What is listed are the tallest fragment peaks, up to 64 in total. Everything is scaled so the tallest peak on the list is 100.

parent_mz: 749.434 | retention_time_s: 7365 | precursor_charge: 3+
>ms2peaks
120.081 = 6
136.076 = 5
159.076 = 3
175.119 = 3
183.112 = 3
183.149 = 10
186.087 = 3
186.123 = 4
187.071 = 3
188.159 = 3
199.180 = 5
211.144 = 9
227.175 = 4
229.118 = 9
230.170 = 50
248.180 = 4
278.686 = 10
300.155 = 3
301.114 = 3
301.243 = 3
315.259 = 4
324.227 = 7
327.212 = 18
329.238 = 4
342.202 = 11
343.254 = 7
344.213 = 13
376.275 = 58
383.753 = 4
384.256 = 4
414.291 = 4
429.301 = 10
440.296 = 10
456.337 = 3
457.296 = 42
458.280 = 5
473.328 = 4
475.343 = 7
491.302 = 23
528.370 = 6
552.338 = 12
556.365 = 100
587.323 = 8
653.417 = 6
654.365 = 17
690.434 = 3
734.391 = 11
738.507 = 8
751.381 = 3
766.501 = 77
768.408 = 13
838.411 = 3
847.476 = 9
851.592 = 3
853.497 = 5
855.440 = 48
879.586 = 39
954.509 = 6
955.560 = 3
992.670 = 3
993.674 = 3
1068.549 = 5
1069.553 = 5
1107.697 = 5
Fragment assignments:
b3	556.37
b5	766.50
y1	376.28
intact tag	230.17
y5	855.44
b2	457.30
b6	879.59
y2	491.30
y3	654.37
y4	768.41
b1	344.21
internal PILLD	552.34
internal LLD	342.20
a2	429.30
internal PI-CO	183.15
internal PI	211.14
internal LD	229.12
a5	738.51
internal PIL	324.23
y6	954.51
a3	528.37
b4	653.42
y7 isotope	1069.55
b8	1107.70
internal IL-CO	199.18
immonium Y	136.08
y7	1068.55
internal IL	227.18
b7 isotope	993.67
internal DAN	301.11
b7	992.67
internal AN	186.09
y5-NH3	838.41
internal DA-CO	159.08
internal LDA	300.16
internal DA	187.07
a6	851.59
y4-NH3	751.38
Candidate sequences:
#1 [TMT6plex]-NIVPILLDANVSNYDK[TMT6plex] 99%
Formula: C96[13C]8H170N22[15N]2O30; Calculated monoisotopic mass: 2245.2724 Da; Bond coverage: 15 of 15; Source protein: Protein ROP (Rop, Q07327); Protein positions: 398-413; Organism: Drosophila melanogaster; Precursor neutral mass: 2245.280 Da

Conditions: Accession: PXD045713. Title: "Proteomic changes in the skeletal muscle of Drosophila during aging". The sample was sourced from Drosophila melanogaster. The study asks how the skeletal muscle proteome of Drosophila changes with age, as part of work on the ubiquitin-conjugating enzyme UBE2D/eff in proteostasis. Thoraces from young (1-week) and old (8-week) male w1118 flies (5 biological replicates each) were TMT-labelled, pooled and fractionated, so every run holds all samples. Conditions of this sample: run type: fraction series; strain: w1118; material: thorax (skeletal muscle), male; mixed conditions: age 1 week and 8 weeks; fraction: 6. Cleavage enzyme: trypsin. Fragmentation by HCD; spectra measured on Orbitrap Fusion.